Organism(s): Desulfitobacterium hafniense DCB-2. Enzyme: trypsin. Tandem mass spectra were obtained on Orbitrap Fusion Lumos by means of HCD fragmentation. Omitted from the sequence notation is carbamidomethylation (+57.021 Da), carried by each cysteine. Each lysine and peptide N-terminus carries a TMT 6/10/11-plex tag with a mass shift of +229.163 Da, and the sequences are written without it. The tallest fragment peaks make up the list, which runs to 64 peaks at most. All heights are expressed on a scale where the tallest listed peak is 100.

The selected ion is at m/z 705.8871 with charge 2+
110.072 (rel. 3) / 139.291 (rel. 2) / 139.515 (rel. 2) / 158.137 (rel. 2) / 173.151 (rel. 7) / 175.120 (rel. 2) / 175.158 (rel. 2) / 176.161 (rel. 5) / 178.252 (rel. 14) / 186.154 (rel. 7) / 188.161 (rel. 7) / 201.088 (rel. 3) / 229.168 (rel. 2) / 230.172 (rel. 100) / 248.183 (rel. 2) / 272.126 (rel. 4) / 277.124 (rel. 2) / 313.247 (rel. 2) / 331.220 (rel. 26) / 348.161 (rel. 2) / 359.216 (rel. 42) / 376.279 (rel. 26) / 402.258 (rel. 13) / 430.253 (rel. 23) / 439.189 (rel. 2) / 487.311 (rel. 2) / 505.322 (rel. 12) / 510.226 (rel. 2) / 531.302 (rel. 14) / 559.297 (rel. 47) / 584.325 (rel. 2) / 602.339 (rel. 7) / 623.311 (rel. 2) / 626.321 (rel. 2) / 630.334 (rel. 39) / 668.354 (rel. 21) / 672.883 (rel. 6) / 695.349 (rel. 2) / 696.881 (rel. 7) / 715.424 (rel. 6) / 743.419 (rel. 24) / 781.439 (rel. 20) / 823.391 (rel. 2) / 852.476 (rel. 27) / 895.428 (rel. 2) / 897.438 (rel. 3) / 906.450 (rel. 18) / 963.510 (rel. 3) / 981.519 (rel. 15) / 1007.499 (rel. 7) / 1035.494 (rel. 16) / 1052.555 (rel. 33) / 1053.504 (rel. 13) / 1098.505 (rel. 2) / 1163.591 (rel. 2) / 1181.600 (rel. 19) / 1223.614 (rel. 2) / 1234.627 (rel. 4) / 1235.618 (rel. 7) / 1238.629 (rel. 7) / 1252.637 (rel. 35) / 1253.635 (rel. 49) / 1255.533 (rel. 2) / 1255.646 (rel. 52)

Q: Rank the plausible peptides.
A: EAEALM[+31.9898]EK [probable]

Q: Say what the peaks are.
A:
376.279,y1+
505.322,y2+
668.354,y3+
781.439,y4+
852.476,y5+
981.519,y6+
1052.555,y7+
359.216,b1+
430.253,b2+
559.297,b3+
630.334,b4+
743.419,b5+
906.450,b6+
1035.494,b7+
487.311,y2-H2O+
963.510,y6-H2O+
331.220,a1+
402.258,a2+
531.302,a3+
602.339,a4+
715.424,a5+
1007.499,a7+
696.881,precursor-H2O++
201.088,int AE
272.126,int AEA
277.124,int LM[+31.9898]
348.161,int ALM[+31.9898]
230.172,whole tag